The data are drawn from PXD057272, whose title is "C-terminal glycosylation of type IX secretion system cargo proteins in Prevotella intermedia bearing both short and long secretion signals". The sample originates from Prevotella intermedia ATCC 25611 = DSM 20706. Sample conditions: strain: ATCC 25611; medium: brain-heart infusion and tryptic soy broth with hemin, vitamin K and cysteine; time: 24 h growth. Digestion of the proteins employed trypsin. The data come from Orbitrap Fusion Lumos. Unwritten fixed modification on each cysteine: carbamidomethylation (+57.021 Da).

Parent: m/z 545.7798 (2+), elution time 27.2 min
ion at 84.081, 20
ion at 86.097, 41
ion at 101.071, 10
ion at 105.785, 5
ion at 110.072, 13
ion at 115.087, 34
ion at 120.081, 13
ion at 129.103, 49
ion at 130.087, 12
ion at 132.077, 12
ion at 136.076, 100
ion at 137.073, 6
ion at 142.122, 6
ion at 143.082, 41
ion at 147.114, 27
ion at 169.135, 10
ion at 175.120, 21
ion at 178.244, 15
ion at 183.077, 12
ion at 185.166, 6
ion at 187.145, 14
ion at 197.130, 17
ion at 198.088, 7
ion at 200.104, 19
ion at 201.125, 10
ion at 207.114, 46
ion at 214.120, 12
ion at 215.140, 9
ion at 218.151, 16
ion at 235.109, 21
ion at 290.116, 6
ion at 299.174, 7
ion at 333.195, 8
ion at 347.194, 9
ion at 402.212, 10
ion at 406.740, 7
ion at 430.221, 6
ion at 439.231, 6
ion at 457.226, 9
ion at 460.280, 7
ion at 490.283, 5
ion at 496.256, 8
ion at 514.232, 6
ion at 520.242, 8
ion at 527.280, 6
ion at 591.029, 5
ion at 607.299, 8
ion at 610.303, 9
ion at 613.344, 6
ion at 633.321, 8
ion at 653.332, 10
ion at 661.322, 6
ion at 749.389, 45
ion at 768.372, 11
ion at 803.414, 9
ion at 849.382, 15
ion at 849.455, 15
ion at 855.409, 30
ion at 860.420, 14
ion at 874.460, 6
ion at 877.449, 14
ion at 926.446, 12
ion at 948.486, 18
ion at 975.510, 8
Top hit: AAAQAW[+31.9898]IEAK (90%)
PTMs: dioxidation on W6; Precursor mass error: -0.4 ppm; Share of listed intensity explained: 45%; Backbone bonds with an ion: 7 of 9; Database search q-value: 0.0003; Protein match: Pyruvate:ferredoxin (Flavodoxin) oxidoreductase (nifJ, A0A2M8TLQ2); Measured neutral mass: 1089.545 Da
What each peak is: K-NH3 immonium 84.081, L/I immonium 86.097, Q immonium 101.071, a2 115.087, y1-H2O 129.103, y1-NH3 130.087, b2 143.082, y1 147.114, y2-NH3 201.125, b3 214.120, y2 218.151, y3 347.194, y7-H2O²⁺ 430.221, y7²⁺ 439.231, y4 460.280, y5-NH3 661.322, y6 749.389, b8-H2O 855.409, y7-NH3 860.420, y7 877.449, b9-H2O 926.446, y8 948.486